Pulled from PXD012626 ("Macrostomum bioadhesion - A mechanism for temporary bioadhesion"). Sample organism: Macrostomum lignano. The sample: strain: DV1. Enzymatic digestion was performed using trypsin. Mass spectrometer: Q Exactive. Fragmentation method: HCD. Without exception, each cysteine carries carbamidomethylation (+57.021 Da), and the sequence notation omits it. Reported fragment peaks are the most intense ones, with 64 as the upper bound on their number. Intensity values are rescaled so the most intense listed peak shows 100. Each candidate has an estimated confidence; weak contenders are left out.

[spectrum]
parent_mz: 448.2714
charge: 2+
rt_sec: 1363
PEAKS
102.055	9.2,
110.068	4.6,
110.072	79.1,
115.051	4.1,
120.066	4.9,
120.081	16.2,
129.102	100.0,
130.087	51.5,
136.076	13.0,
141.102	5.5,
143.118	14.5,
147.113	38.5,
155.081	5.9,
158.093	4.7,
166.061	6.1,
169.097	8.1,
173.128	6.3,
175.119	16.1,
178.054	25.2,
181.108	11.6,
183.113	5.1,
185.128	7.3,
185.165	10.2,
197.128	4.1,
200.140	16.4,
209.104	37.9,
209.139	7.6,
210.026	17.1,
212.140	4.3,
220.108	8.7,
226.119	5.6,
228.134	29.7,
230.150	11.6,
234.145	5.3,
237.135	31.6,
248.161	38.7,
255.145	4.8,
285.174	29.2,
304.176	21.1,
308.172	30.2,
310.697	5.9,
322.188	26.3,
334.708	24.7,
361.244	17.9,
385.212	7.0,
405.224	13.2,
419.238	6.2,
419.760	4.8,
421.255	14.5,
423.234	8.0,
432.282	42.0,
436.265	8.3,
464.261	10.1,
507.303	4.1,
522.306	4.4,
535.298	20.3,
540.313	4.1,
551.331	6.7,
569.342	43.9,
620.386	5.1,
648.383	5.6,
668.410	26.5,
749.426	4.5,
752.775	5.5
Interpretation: GGIVHALTK
Posterior probability: 99%
Formula: C40H70N12O11
Theoretical neutral mass: 894.5287 Da
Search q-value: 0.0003
Stretches of unproven order: none
Ion assignments: y1-H2O = 129.10, immonium H = 110.07, y1-NH3 = 130.09, y5 = 569.34, y4 = 432.28, y2 = 248.16, y1 = 147.11, HA internal = 209.10, VH internal = 237.14, VHA internal = 308.17, b3 = 228.13, y5++ = 285.17, y6 = 668.41, HAL internal = 322.19, y6++ = 334.71, b6 = 535.30, y3 = 361.24, a3 = 200.14, IVHA internal = 421.26, y2-H2O = 230.15, HA-CO internal = 181.11, b5 = 464.26, a5 = 436.27, HALT internal = 423.23, VH-CO internal = 209.14, AL internal = 185.13, y5-H2O = 551.33, b7 = 648.38, a7 = 620.39, y8++ = 419.76, b8 = 749.43, b2 = 115.05, a6 = 507.30